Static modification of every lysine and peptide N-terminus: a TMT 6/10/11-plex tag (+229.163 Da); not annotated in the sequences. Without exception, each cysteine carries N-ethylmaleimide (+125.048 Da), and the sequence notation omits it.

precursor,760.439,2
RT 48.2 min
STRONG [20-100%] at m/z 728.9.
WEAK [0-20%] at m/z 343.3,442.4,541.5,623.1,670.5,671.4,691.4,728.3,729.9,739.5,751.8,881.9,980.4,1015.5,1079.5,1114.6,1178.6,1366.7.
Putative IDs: {"LVVECVM(+15.99)K": "probable, 90%"}
Modifications: oxidation on M7
Elemental formula: C62[13C]8H120N12[15N]2O18S2
Intensity explained: 5%
Backbone bonds with an ion: 4 of 7
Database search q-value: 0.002
Protein: Fatty acid-binding protein, adipocyte (Fabp4, P04117)
Residues: 114-121
Taxon: Mus musculus
Residues whose order the peaks leave open: C5-K8
Fragment ions: 343.3 b1, 442.4 b2, 541.5 b3, 670.5 b4

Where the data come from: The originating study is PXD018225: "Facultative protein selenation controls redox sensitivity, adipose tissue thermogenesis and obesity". Sample origin: Mus musculus. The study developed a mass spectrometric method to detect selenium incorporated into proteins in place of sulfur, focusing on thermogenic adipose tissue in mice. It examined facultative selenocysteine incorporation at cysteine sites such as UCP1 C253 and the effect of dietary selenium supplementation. The proteins were cleaved with trypsin. Instrument: LTQ Orbitrap Velos; fragmentation: CID. The fragment scans are low resolution (about ±0.5 m/z).